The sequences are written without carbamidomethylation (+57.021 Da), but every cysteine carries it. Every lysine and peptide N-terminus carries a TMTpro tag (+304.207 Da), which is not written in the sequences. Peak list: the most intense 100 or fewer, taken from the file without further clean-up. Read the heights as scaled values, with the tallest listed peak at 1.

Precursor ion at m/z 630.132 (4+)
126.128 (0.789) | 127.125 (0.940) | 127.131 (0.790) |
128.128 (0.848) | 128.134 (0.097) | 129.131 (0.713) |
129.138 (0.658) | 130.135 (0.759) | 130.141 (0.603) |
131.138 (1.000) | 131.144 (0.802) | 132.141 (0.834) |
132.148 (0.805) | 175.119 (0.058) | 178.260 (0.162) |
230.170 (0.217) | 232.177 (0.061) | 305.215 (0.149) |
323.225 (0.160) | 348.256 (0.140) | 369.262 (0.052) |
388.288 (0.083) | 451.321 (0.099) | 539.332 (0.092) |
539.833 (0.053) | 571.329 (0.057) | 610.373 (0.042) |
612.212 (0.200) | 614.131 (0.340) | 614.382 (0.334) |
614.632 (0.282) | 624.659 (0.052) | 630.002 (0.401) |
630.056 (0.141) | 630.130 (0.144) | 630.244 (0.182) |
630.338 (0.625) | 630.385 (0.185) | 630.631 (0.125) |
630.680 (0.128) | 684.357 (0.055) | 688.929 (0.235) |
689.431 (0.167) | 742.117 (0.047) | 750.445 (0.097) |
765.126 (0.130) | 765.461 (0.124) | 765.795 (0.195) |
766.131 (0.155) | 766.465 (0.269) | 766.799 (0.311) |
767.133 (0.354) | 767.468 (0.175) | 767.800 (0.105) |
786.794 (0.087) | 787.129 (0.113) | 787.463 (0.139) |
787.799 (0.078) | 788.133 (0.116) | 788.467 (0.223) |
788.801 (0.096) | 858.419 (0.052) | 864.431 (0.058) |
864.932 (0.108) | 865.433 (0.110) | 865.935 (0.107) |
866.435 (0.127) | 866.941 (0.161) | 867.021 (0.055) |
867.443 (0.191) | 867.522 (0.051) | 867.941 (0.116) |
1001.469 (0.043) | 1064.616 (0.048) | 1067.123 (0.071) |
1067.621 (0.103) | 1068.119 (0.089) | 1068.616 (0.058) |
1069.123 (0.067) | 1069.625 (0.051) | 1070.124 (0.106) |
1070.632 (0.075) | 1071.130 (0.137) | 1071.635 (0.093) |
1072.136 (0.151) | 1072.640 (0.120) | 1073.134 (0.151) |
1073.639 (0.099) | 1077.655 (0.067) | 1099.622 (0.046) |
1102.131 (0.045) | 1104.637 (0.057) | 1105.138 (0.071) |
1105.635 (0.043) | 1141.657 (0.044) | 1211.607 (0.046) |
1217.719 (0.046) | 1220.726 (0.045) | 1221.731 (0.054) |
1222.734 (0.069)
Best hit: KGAM[+15.9949]EPPKGNQK (0.90)
Modifications: oxidation on M4; Elemental formula: C86[13C]28H193N21[15N]8O30S; Share of listed intensity explained: 58%; Source protein: Myomesin-1 (Myom1, Q62234); Organism: Mus musculus; Measured neutral mass: 2516.499 Da
Fragment matches:
126.128 → reporter ion
127.125 → reporter ion
127.131 → reporter ion
128.128 → reporter ion
128.134 → reporter ion
129.131 → reporter ion
129.138 → reporter ion
130.135 → reporter ion
130.141 → reporter ion
131.138 → reporter ion
131.144 → reporter ion
132.141 → reporter ion
132.148 → reporter ion
305.215 → intact tag
369.262 → b1^2
451.321 → y1
571.329 → b5^2
614.131 → precursor-CH4SO^4
614.382 → precursor-CH4SO^4+i
614.632 → precursor-CH4SO^4+2i
630.130 → precursor^4
630.385 → precursor^4+i
630.631 → precursor^4+2i
688.929 → y7^2
689.431 → y7^2+i
750.445 → y4
1077.655 → b5-CH4SO
1141.657 → b5

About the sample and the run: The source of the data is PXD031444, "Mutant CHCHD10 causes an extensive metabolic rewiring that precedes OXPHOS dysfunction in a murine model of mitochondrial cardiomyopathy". Taxonomy: Mus musculus. Sample conditions: material: heart. Cleaved with trypsin. How were the spectra acquired? On Orbitrap Fusion Lumos, using HCD.